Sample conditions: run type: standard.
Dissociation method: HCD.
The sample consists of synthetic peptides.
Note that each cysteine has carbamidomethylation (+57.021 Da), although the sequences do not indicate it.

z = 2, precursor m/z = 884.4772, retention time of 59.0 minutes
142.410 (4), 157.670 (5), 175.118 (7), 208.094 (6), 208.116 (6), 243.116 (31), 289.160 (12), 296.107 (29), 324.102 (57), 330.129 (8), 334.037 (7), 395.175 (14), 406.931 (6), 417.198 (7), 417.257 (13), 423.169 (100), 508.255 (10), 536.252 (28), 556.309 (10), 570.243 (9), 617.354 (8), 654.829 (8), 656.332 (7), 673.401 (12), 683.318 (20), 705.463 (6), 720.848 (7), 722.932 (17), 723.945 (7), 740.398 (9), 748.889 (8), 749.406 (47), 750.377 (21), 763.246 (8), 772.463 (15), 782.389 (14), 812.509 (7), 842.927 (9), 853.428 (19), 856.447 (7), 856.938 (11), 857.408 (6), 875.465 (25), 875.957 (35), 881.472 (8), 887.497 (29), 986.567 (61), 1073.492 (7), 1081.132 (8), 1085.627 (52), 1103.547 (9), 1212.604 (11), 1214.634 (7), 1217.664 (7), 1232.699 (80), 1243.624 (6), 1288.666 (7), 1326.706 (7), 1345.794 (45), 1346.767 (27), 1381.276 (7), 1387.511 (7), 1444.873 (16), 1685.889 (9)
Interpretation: CYVIFVVDELLKNR
Estimated probability: 99%
Alternative assignments: n/a
Formula: C81H130N20O22S; Error: +0.5 ppm; Matched intensity: 64%; Bond coverage: 10 of 13; Order not shown by the fragments: C1-Y2, E9-L11
Peak identities: 175.118 = y1 | 289.160 = y2 | 417.257 = y3 | 772.463 = y6 | 887.497 = y7 | 986.567 = y8 | 1085.627 = y9 | 1232.699 = y10 | 1345.794 = y11 | 673.401 = y11++ | 1444.873 = y12 | 722.932 = y12++ | 324.102 = b2 | 423.169 = b3 | 536.252 = b4 | 683.318 = b5 | 782.389 = b6 | 881.472 = b7 | 740.398 = b12++ | 296.107 = a2 | 395.175 = a3 | 508.255 = a4 | 875.465 = precursor-H2O++ | 875.957 = precursor-NH3++